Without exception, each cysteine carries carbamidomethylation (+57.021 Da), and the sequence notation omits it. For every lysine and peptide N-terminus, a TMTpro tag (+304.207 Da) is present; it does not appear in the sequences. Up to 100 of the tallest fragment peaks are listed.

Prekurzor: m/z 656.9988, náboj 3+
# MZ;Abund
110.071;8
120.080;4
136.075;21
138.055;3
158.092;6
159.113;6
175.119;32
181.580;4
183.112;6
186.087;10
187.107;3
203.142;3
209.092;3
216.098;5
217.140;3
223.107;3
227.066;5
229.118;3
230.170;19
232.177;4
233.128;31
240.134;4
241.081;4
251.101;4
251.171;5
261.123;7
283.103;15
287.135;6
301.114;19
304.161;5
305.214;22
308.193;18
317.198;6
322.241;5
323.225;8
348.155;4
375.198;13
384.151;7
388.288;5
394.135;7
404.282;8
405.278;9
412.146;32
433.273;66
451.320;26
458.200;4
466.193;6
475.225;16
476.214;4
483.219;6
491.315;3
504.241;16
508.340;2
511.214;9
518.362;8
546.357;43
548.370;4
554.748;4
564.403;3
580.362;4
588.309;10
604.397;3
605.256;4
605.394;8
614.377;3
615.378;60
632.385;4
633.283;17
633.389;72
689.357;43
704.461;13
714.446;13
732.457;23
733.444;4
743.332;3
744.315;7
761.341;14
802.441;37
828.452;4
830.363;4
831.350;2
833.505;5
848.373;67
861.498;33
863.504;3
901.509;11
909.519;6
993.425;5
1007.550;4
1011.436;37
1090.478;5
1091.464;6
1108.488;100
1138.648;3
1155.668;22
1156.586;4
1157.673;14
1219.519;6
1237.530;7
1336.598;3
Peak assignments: y1 +R at 175.12; y2 +E at 304.16; y3 +A at 375.20; y4 +E at 504.24; y5 +E at 633.28; y6 +Q at 761.34; y7 +S at 848.37; y8 +Y at 1011.44; y9 +P at 1108.49; y9 2+ at 554.75; y10 +E at 1237.53; y11 +V at 1336.60; b1 +Q at 433.27; b2 +L at 546.36; b3 +S at 633.39; b4 +V at 732.46; b5 +E at 861.50; y1-NH3 at 158.09; y2-NH3 at 287.14; y6-H2O at 743.33; y6-NH3 at 744.32; y7-H2O at 830.36; y7-NH3 at 831.35; y8-H2O at 993.43; y9-H2O at 1090.48; y9-NH3 at 1091.46; y10-H2O at 1219.52; b3-H2O at 615.38; b4-H2O at 714.45; a1 at 405.28; a2 at 518.36; a3 at 605.39; a4 at 704.46; a5 at 833.51; SV-CO internal at 159.11; SV internal at 187.11; SQ internal at 216.10; YS-CO internal at 223.11; VE internal at 229.12; PY-CO internal at 233.13; YS internal at 251.10; PY internal at 261.12; PYS internal at 348.16; PYSQ internal at 476.21; PYSQE internal at 605.26; immonium Y at 136.08; whole tag at 305.21
Suggested sequence: QLSVEPYSQEEAER (0.99)
Formula: C78[13C]7H134N20[15N]2O31; Precursor mass error: -0.8 ppm; Matched intensity: 64%; Bonds covered: 13 of 13; Residues whose order the peaks leave open: none

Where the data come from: The sample was taken from Mus musculus. Recorded for this sample: material: chondrocytes; extract: total protein (unenriched); fraction: 03. The proteins were cleaved with trypsin. Instrument | Orbitrap Fusion Lumos.